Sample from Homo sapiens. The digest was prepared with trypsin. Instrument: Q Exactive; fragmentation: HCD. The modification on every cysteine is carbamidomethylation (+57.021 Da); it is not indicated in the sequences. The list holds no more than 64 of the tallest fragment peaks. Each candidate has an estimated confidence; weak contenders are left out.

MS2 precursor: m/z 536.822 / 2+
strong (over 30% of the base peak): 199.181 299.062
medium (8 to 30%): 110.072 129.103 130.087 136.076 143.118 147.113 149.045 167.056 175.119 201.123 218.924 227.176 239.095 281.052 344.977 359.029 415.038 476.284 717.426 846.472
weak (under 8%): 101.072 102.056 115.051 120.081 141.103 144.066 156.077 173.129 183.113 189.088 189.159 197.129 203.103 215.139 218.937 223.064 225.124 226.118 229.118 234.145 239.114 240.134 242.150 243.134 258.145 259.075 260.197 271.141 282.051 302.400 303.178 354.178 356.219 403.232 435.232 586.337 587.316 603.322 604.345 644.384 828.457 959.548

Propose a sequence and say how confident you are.
1. LLELQK[+114.0429]SK: 0.99

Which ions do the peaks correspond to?
101.072 immonium Q; 102.056 immonium E; 129.103 y1-H2O; 130.087 y1-NH3; 147.113 y1; 199.181 a2; 227.176 b2; 234.145 y2; 356.219 b3; 476.284 y3; 586.337 y4-H2O; 587.316 y4-NH3; 604.345 y4; 717.426 y5; 828.457 y6-H2O; 846.472 y6; 959.548 y7

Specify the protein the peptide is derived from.
Snurportin-1 (SNUPN, O95149), residues 47 to 54.

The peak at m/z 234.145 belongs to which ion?
The m/z 234.145 peak is y2, meaning the last 2 residues (SK), charge 1+.

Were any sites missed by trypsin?
No missed sites.

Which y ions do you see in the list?
y1, y2, y3, y4, y5, y6 and y7.